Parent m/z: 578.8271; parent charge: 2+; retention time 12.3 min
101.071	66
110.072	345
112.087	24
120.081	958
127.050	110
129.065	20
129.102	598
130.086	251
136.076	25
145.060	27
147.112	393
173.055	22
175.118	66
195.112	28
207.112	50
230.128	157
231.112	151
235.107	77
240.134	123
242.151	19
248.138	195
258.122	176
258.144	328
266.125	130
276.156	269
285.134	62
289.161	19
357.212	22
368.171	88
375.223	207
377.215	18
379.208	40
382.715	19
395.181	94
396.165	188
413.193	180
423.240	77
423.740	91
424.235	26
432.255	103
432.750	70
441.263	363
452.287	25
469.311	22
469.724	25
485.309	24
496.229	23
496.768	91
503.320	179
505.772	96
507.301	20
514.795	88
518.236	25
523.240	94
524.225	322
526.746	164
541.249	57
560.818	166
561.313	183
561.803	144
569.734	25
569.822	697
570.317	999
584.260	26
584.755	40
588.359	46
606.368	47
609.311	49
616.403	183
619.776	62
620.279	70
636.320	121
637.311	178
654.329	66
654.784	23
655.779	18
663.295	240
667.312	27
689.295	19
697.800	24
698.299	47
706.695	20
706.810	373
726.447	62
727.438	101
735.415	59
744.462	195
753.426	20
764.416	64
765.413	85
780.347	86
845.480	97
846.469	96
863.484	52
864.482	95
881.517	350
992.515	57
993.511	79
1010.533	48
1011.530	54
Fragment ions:
- y1, 147.112
- y2, 276.156
- y3, 375.223
- y4, 503.320
- y5, 616.403
- y6, 744.462
- y7, 881.517
- y7²⁺, 441.263
- y8²⁺, 514.795
- b3, 413.193
- b4, 541.249
- b5, 654.329
- b8, 1010.533
- b8²⁺, 505.772
- y1-H2O, 129.102
- y1-NH3, 130.086
- y2-H2O, 258.144
- y3-H2O, 357.212
- y4-H2O, 485.309
- y6-H2O, 726.447
- y6-NH3, 727.438
- y7-NH3²⁺, 432.750
- b2-H2O, 258.122
- b3-H2O, 395.181
- b3-NH3, 396.165
- b4-H2O, 523.240
- b4-NH3, 524.225
- b5-H2O, 636.320
- b5-NH3, 637.311
- b6-H2O, 764.416
- b6-NH3, 765.413
- b6-H2O²⁺, 382.715
- b7-H2O, 863.484
- b7-NH3, 864.482
- b7-H2O²⁺, 432.255
- b8-H2O, 992.515
- b8-NH3, 993.511
- b8-H2O²⁺, 496.768
- a1, 101.071
- a2, 248.138
- prec-H2O²⁺, 569.822
- prec-NH3²⁺, 570.317
- internal QI, 242.151
- internal HQ, 266.125
- internal FH, 285.134
- internal HQI, 379.208
- internal QIKV, 469.311
- internal HQIK, 507.301
- imm H, 110.072
- imm F, 120.081
- b8 M+1, 1011.530
Candidates:
- QFHQIKVEK [99%]
Intensity explained: 73% | Bonds covered: 8 of 8 | Source protein: Calcium-binding tyrosine phosphorylation-regulated protein (CABYR, O75952) | Taxon: Homo sapiens | Precursor neutral mass: 1155.640 Da

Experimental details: The material is from Homo sapiens. Sample details: material: ejaculated spermatozoa. Proteolysis: trypsin. How were the ions fragmented? By HCD.